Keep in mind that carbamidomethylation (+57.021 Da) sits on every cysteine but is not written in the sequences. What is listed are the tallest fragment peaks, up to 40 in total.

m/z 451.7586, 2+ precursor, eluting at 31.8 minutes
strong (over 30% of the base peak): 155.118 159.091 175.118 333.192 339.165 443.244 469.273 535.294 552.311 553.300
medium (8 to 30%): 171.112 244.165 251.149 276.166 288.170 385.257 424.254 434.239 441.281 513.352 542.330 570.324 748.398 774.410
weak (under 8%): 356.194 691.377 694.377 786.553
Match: (+26)-KGSGLTWK
Match probability: 90%
Next best: none found
Share of listed intensity explained: 70%
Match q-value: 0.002
Fragment matches: 155.12 -> b1+, 159.09 -> W immonium, 171.11 -> int. GL, 333.19 -> y2+, 339.17 -> b4-NH3+, 356.19 -> b4+, 434.24 -> y3+, 441.28 -> a5+, 443.24 -> precursor-NH3++, 469.27 -> b5+, 542.33 -> a6+, 552.31 -> b6-H2O+, 553.30 -> b6-NH3+, 570.32 -> b6+, 691.38 -> y6+, 748.40 -> y7+

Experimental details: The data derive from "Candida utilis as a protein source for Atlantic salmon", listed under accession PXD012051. The sample comes from Salmo salar. Conditions of this sample: material: blood plasma. enzyme=trypsin. Spectra were acquired on Q Exactive.